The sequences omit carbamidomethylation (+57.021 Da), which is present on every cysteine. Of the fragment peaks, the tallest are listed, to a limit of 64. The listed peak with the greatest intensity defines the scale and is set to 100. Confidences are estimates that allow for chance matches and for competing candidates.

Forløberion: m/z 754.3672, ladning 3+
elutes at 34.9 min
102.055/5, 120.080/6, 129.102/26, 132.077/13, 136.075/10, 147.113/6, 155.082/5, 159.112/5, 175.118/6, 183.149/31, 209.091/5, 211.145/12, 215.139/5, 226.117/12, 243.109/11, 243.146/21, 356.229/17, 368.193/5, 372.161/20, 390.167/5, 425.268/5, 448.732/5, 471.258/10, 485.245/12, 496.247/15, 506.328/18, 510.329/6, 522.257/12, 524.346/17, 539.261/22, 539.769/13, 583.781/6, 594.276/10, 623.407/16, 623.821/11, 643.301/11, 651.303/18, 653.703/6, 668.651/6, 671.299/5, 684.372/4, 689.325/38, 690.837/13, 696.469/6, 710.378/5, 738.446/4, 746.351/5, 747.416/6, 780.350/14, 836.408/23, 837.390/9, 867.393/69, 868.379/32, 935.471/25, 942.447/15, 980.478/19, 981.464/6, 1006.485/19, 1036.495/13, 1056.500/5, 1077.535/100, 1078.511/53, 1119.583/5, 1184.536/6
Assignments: [(175.118, "y1"), (226.117, "y3^2+"), (522.257, "y4"), (651.303, "y5"), (780.350, "y6"), (867.393, "y7"), (980.478, "y8"), (1077.535, "y9"), (539.261, "y9^2+"), (243.146, "b2"), (356.229, "b3"), (471.258, "b4"), (689.325, "b5"), (746.351, "b6"), (1056.500, "b9"), (583.781, "b10-H2O^2+"), (155.082, "int. GP"), (183.149, "int. PI-CO"), (211.145, "int. PI"), (243.109, "int. NQ"), (368.193, "int. GPVN"), (102.055, "E immonium"), (120.080, "F immonium")]
What it could be:
* NKIDW[Dioxidation]GPVNQPISEEAFER | strong, 90%
Modified residues: dioxidation on W5
Mass error: +1.7 ppm
Share of listed intensity explained: 47%
Protein match: Phosphoenolpyruvate carboxykinase (ATP) (pckA, P54418)
Residues: 71-89
Species: Bacillus subtilis
Residues the ladder does not order: N1-K2, P7-N9, F17-E18

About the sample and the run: Origin (species): Bacillus subtilis. Experimental condition: strain: NCIB3610. Proteins were cut into peptides with trypsin. Instrument = Q Exactive.